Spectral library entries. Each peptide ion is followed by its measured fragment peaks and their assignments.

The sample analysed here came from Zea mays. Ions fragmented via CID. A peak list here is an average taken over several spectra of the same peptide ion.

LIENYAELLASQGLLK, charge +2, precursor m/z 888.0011
199.177,0.11 "a2"
227.171,0.10 "b2"
356.212,0.18 "b3"
407.150,0.13 "internal ENY"
425.232,0.07
430.295,0.16 "y4"
460.176,0.07
461.164,0.09
470.253,0.24 "b4"
520.232,0.14 "internal IENY"
558.353,0.17 "y5"
574.242,0.11
588.294,0.17
589.216,0.08
590.205,0.06
592.270,0.08
605.319,0.29 "a5"
607.226,0.11
616.289,0.19 "b5-17"
633.314,0.40 "b5"
645.383,0.66 "y6"
659.329,0.08
676.359,0.07 "a6"
687.325,0.17 "b6-17"
692.314,0.05
702.299,0.06
703.286,0.12
704.351,0.22 "b6"
716.419,1.00 "y7"
721.314,0.10
774.907,0.10 "y14^2+"
805.398,0.08
815.380,0.06 "b7-18"
816.369,0.22 "b7-17"
829.503,0.85 "y8"
834.395,0.18
878.981,0.05 "parent-18^2+"
879.481,0.16 "parent-17^2+"
904.426,0.07
929.451,0.13 "b8-17"
942.584,0.56 "y9"
946.474,0.24 "b8"
1059.558,0.10 "b9"
1071.627,0.55 "y10"
1142.663,0.60 "y11"
1305.724,0.13 "y12"
1419.771,0.08 "y13"
1420.769,0.08 "y13 isotope"
1548.807,0.07 "y14"
How sure: 0.99

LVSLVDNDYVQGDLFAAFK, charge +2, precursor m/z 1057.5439
300.173,0.26
365.211,0.29 "y3"
395.256,0.33 "b4-18"
413.271,0.35 "b4"
436.251,0.35 "y4"
437.242,0.24
461.172,0.23
463.166,0.21
467.256,0.20
487.193,0.35
512.336,0.59 "b5"
574.201,0.31
583.313,0.47 "y5"
597.292,0.29
597.305,0.42
597.323,0.24
609.356,0.28 "b6-18"
620.240,0.20
627.360,0.69 "b6"
644.276,0.20
696.394,0.41 "y6"
711.622,0.20
725.384,0.52
729.333,0.21
741.397,0.27 "b7"
745.368,0.42
801.869,0.19 "y14^2+"
812.427,0.34
825.404,0.36
828.393,0.21
851.394,0.32 "y15^2+"
856.433,0.26 "b8"
859.145,0.24
868.447,1.00 "y8"
869.437,0.36 "y8 isotope"
875.364,0.20
932.463,0.23
943.426,0.22
951.455,0.48 "y17^2+"
995.628,0.22
996.504,0.71 "y9"
1002.472,0.21 "b9-17"
1010.500,0.19
1027.448,0.27
1035.014,0.23
1048.522,0.35 "parent-18^2+"
1060.202,0.27
1095.568,0.31 "y10"
1097.589,0.23
1104.049,0.21
1105.535,0.34
1118.554,0.26 "b10"
1181.572,0.33
1185.754,0.23
1191.266,0.21
1200.317,0.25
1200.916,0.22
1217.062,0.32
1260.641,0.33
1277.621,0.22
1301.450,0.20
1303.630,0.20 "b12"
1368.318,0.25
1393.704,0.21
How sure: 0.99

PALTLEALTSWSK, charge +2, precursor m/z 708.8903
233.090,0.11
244.087,0.03
261.083,0.07
278.107,0.07
282.176,0.08 "b3"
322.181,0.04
383.219,0.10 "b4"
402.138,0.01
406.137,0.04
407.148,0.08
409.148,0.02
424.146,0.04
469.247,0.06
475.157,0.05
492.181,0.03
507.249,0.04 "y4"
520.178,0.07
521.164,0.05
530.196,0.02
538.189,0.05
548.205,0.07
549.272,0.06
552.330,0.08
566.299,1.00
571.251,0.03
579.757,0.03
593.227,0.03
604.198,0.02
608.291,0.08 "y5"
649.219,0.16
650.211,0.07
667.230,0.10
692.287,0.05
699.872,0.09 "parent-18^2+"
701.289,0.07
721.375,0.09 "y6"
736.356,0.02
752.376,0.40
762.355,0.01
772.263,0.03
790.275,0.07
792.414,0.15 "y7"
809.291,0.02
836.284,0.03
853.308,0.04
863.408,0.05
881.417,0.18
910.435,0.11
921.454,0.19 "y8"
978.440,0.04
995.460,0.23
1034.537,0.12 "y9"
1135.581,0.14 "y10"
1158.523,0.14
1248.666,0.08 "y11"
How sure: 0.99

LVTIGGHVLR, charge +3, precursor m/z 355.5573
187.141,0.04
252.104,0.10 "internal GGH"
262.664,0.04 "y4^2+"
288.197,0.05 "y2"
319.684,0.03 "y6^2+"
323.175,0.03
337.190,0.03
351.171,0.09 "internal GGHV"
365.188,0.03 "internal IGGH"
387.266,0.10 "y3"
436.258,0.05
466.236,0.02
481.281,0.02
507.294,0.02 "y4-17"
524.321,0.06 "y4"
564.313,0.02 "y5-17"
577.336,0.01
581.341,0.11 "y5"
603.328,0.03
620.354,0.02
621.338,0.11 "y6-17"
638.363,1.00 "y6"
648.352,0.02
734.422,0.02 "y7-17"
751.447,0.21 "y7"
808.468,0.01
852.495,0.10 "y8"
862.479,0.01
How sure: 0.99

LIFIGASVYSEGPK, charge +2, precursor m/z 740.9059
199.178,0.06 "a2"
227.172,0.11 "b2"
233.159,0.06
301.182,0.07 "y3"
318.178,0.05 "internal FIG"
329.219,0.03
361.219,0.04
374.238,0.27 "b3"
389.211,0.04 "internal FIGA"
430.226,0.03 "y4"
431.224,0.03
459.321,0.04
488.322,0.03
502.293,0.06
517.254,0.07 "y5"
544.329,0.04
628.312,0.05
680.316,0.21 "y6"
779.383,0.12 "y7"
866.413,0.34 "y8"
937.450,0.22 "y9"
976.462,0.02 "y10-18"
994.468,1.00 "y10"
1107.555,0.28 "y11"
1254.619,0.19 "y12"
How sure: 0.99